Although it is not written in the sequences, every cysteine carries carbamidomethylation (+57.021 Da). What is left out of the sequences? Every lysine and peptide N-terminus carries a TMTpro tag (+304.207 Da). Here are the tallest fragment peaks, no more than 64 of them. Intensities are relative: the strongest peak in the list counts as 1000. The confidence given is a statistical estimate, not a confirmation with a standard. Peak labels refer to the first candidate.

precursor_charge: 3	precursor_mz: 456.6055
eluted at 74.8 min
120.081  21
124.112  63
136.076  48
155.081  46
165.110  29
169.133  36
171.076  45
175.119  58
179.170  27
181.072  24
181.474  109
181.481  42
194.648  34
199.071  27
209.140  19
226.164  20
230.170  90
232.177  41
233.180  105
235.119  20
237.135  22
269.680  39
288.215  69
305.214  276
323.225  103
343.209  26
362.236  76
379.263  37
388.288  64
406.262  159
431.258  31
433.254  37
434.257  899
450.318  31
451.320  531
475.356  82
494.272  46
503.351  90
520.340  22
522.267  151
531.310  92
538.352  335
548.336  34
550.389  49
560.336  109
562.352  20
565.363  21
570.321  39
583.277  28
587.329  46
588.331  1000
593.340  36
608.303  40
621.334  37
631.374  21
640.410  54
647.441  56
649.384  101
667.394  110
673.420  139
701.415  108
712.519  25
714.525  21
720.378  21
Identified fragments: 155.081 is internal PG; 226.164 is y1(2+); 269.680 is y2(2+); 305.214 is cleaved tag; 406.262 is a1; 434.257 is b1; 451.320 is y1; 520.340 is y2-18; 531.310 is b2; 538.352 is y2; 560.336 is a3; 570.321 is b3-18; 588.331 is b3; 649.384 is y3-18; 667.394 is y3; 673.420 is a4; 701.415 is b4
Likeliest peptide: EPGLESK, 0.95
Mods: only the fixed ones
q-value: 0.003
Observed mass: 1366.795 Da
Order taken from the database: none

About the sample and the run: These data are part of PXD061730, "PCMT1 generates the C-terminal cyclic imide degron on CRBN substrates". Species in the dataset: Homo sapiens and Mus musculus. Conditions of this sample: run type: fraction series; material: hippocampus; tmt channels: wild type and Crbn knockout mice (4 each); fraction: 14. Peptides were produced with trypsin as the protease. MS2 spectra: HCD, acquired on Orbitrap Eclipse.